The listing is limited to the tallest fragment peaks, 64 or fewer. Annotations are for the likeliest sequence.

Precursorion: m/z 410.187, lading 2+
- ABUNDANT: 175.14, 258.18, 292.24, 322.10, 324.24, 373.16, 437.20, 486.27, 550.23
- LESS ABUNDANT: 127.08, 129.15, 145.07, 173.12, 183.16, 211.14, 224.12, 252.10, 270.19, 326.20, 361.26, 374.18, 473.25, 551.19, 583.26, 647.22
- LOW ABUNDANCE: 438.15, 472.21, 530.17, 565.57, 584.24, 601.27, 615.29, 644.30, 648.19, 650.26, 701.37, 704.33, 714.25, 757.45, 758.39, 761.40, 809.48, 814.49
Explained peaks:
a2	145.07
b2	173.12
y1	175.14
b3-H2O	252.10
b3	270.19
y2	322.10
y5^2	324.24
y3	437.20
y3+i	438.15
y4	550.23
y4+i	551.19
y5	647.22
y5+i	648.19
y6	704.33
Top candidate: DGPLDM(ox)R
Confidence: confident, 99%
Mods: oxidation on M6
Elemental formula: C32H54N10O13S
Backbone bonds with an ion: 6 of 6
From protein: 12S rRNA N(4)-cytidine methyltransferase METTL15 (Mettl15, Q9DCL4)
Location: 189-195
Measured neutral mass: 818.359 Da
Residues the ladder does not order: none

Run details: Proteins were subjected to digestion with trypsin. Instrument and fragmentation method: Orbitrap Fusion, HCD. Fragment m/z values are accurate only to about 0.5.